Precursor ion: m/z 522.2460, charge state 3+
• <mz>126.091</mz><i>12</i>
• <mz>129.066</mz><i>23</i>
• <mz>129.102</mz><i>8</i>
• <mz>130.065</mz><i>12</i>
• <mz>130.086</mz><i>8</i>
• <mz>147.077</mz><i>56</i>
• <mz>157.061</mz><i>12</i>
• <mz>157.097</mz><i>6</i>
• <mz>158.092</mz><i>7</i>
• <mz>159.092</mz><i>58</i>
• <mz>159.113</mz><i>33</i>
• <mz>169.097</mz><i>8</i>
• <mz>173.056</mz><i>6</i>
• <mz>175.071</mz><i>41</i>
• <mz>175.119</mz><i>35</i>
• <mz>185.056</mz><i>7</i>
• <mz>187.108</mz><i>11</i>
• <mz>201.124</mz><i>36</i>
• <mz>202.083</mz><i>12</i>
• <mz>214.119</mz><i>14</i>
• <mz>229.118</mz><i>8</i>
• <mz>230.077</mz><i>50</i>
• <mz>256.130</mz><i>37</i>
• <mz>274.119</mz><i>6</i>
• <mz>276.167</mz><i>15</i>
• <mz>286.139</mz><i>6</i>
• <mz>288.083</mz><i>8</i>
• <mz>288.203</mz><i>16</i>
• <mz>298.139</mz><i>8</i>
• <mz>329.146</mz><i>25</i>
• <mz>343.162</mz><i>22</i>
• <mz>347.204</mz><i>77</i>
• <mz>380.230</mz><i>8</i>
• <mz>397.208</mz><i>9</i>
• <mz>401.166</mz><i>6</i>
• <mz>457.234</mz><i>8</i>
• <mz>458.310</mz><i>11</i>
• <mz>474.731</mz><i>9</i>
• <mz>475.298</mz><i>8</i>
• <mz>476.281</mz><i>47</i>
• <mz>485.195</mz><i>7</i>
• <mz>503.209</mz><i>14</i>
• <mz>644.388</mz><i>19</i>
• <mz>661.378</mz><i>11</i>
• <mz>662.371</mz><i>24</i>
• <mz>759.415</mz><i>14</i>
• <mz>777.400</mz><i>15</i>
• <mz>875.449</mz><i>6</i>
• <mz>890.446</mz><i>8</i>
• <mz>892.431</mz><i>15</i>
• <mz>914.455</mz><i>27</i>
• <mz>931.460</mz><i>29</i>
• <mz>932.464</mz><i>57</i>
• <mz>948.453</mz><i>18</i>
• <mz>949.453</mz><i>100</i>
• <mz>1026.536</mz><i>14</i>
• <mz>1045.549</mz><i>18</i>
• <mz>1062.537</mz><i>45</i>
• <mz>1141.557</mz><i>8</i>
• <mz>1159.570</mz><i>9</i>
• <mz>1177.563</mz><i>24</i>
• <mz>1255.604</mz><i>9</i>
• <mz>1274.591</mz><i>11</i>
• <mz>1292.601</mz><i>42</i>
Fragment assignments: none
Peptide call: no reliable match

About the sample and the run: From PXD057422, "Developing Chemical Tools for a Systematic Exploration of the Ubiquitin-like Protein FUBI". Sample origin: Homo sapiens. Recorded for this sample: strain: HEK293T; material: cell lysate pulldown; extract: neutravidin affinity pulldown. The proteins were cleaved with trypsin. Source instrument: Orbitrap Exploris 480. Processing: isotope clusters collapsed and converted to charge 1; other peaks left as measured.